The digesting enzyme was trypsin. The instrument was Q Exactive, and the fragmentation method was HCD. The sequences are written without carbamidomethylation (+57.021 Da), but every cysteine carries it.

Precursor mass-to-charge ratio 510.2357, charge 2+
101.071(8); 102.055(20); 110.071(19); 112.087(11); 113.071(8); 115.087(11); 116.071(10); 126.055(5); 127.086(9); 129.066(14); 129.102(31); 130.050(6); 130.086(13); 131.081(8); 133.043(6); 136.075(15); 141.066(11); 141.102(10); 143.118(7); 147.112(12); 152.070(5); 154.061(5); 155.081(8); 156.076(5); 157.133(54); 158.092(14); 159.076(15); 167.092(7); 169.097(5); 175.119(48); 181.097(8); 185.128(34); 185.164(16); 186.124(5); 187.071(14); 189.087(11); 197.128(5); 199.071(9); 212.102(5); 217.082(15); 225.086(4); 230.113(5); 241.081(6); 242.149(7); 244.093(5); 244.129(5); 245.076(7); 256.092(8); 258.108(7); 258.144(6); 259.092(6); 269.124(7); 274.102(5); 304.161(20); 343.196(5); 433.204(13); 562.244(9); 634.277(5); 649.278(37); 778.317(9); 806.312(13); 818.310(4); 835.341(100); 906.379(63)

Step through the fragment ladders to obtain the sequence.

Precursor (2+) at m/z 510.2357: neutral mass 1018.457 Da.

y ladder from the C-terminus, baseline water + proton = 19.018:
y1 175.119: +156.101 = R
y2 304.161: +129.042 = E
y3 433.204: +129.043 = E
y4 562.244: +129.040 = E
y5 649.278: +87.034 = S
y6 778.317: +129.039 = E
y7 835.341: +57.024 = G
y8 906.379: +71.038 = A
Gap from the last y ion to MH+: 113.09 = L/I

With a proton (1.007) as the starting point, the b ladder from the N-terminus reads:
b2 185.128: +184.121 = a gap that could be A + L/I
b3 242.149: +57.021 = G

The peptide that matches is IAGESEEER, with a calculated mass of 1018.457 Da. These steps cannot tell L from I.

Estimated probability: 0.99
Marked peaks: internal-AG-CO at 101.07 | immonium E at 102.06 | immonium R-NH3 at 112.09 | internal-AG at 129.07 | a2 at 157.13 | y1-NH3 at 158.09 | internal-GE-CO at 159.08 | y1 at 175.12 | b2 at 185.13 | internal-GE at 187.07 | internal-ES-CO at 189.09 | internal-ES-H2O at 199.07 | internal-ES at 217.08 | internal-EE-H2O at 241.08 | b3 at 242.15 | internal-GES-H2O at 256.09 | internal-AGE at 258.11 | internal-EE at 259.09 | internal-GES at 274.10 | y2 at 304.16 | y3 at 433.20 | y4 at 562.24 | y5 at 649.28 | y6 at 778.32 | y7-NH3 at 818.31 | y7 at 835.34 | y8 at 906.38